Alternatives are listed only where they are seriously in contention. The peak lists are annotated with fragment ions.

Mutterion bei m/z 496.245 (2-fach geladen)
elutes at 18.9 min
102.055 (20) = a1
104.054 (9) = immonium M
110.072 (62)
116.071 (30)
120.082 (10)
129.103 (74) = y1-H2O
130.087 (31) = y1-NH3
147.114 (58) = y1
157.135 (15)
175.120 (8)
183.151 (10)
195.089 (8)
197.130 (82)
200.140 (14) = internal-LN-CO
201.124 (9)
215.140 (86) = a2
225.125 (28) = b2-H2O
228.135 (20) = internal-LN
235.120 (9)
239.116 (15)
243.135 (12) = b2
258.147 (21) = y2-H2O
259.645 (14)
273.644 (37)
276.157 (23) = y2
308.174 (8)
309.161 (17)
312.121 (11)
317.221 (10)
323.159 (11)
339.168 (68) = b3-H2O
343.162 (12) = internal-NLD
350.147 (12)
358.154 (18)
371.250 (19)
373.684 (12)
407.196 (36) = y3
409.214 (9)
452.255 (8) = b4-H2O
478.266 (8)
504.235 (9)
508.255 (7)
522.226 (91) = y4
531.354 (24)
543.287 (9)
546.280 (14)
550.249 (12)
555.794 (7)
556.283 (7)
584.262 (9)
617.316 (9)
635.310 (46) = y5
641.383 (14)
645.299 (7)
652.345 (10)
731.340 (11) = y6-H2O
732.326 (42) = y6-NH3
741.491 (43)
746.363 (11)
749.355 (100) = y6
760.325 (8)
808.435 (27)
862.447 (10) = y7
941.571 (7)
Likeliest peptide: ELNLDMEK 99%
Elemental formula: C41H70N10O16S | Calculated monoisotopic mass: 990.4692 Da | Matched intensity: 55% | Bond coverage: 7 of 7 | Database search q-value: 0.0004 | Protein match: Acetyl-CoA acetyltransferase (DEACI_1120, A0A8S0XVR6) | Observed mass: 990.475 Da | Order not shown by the fragments: none
Probably co-isolated: THGIHAEPITLGLK (3+, m/z 496.29): 239.116 [b2] | 317.221 [y3] | 531.354 [y5] | 546.280 [b5] | 617.316 [b6] | 741.491 [y7] | 746.363 [b7] | 941.571 [y9]

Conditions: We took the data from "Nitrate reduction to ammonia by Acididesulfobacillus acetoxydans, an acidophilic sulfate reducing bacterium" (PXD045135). The sample is from Acididesulfobacillus acetoxydans. Experimental condition: strain: DSM 29876; material: cells; medium: anoxic basal medium with glycerol and yeast extract; time: mid-exponential phase; treatment: nitrate as electron acceptor (20 mM nitrate). The digest was prepared with trypsin. The fragmentation method was HCD, and the measurements were made on Orbitrap Exploris 480.